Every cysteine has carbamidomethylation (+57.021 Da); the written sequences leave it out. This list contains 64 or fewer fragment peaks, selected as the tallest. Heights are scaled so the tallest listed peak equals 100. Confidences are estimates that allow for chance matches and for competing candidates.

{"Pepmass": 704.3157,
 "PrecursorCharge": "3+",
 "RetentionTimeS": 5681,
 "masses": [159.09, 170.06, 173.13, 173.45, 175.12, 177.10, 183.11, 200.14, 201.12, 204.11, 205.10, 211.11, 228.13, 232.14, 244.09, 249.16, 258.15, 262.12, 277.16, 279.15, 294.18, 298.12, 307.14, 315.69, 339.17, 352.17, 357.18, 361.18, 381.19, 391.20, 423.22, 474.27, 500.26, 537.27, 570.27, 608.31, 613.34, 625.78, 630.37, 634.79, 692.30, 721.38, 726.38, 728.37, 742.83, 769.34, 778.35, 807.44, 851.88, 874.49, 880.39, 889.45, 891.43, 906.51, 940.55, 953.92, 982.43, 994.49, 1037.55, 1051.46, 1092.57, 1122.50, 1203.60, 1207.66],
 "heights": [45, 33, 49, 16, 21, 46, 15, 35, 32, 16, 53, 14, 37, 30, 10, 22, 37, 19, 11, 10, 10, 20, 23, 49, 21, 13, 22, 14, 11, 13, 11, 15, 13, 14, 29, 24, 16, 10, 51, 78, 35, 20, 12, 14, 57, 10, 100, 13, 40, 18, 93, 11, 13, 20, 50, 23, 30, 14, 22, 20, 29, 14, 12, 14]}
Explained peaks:
- y13 2+, 778.35
- y15 2+, 880.39
- y10 2+, 634.79
- y12 2+, 742.83
- b2, 205.10
- y5, 630.37
- y5 2+, 315.69
- a2, 177.10
- y14 2+, 851.88
- y11 2+, 692.30
- y2, 232.14
- y17 2+, 982.43
- y9 2+, 570.27
- y16 2+, 953.92
- y1, 175.12
- y8-NH3, 1051.46
- GFG internal, 262.12
- y5-NH3, 613.34
- y9-NH3, 1122.50
- y6-NH3, 728.37
- y3, 361.18
- y4-NH3, 500.26
- y7-NH3, 891.43
- b3, 352.17
- y13-H2O 2+, 769.34
- y10-H2O 2+, 625.78
Peptide candidates: {"FGFGFATDEACYDIREGR": "near certain, 99%"}
Modified residues: only the fixed ones | Molecular formula: C93H131N25O30S | Monoisotopic mass: 2109.9214 Da | Precursor mass error: +1.8 ppm | Matched intensity: 53% | Backbone bonds with an ion: 13 of 17 | Protein match: N-acetyl sugar amidotransferase (HMPREF0397_1941, D5RFF6) | Protein's organism: Fusobacterium nucleatum | Neutral mass: 2109.925 Da | Residues whose order the peaks leave open: A10-D13, I14-R15
Likely interfering peptide: WQGNSIIANFEK (2+, m/z 703.86): y3 423.22, y4 537.27, y5 608.31, y6 721.38, y10 1092.57

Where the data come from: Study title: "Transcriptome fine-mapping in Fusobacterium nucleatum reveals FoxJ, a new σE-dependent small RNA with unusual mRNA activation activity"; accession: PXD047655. Organism(s): Fusobacterium nucleatum subsp. nucleatum ATCC 23726. Conditions of this sample: strain: ATCC 23726; material: cells; genome: NZ_CP028109.1. Digestion was done with trypsin. Spectra were recorded on Orbitrap Fusion using HCD fragmentation.